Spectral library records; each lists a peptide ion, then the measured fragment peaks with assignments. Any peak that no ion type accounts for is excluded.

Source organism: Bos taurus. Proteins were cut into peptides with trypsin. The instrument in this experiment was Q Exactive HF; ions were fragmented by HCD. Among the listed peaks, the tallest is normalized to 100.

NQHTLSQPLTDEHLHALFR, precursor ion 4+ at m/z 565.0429
175.119 41 y1
481.214 21 b4
483.593 22 y12+++
506.312 22 y4
511.782 15 y8++
619.819 72 y10++
643.365 30 y5
676.358 39 y11++
715.880 15 y12-H2O++
724.887 100 y12++
756.452 23 y6
809.390 17 b7
Probability: 99%

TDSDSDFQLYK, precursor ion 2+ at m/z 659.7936
147.113 50 y1
189.086 61 a2
217.081 100 b2
310.176 39 y2
401.131 12 b4-H2O
423.260 17 y3
542.752 12 y9-H2O++
698.384 28 y5
813.420 26 y6
900.443 58 y7
1015.471 32 y8
1102.503 98 y9
1217.527 18 y10
Probability: 99%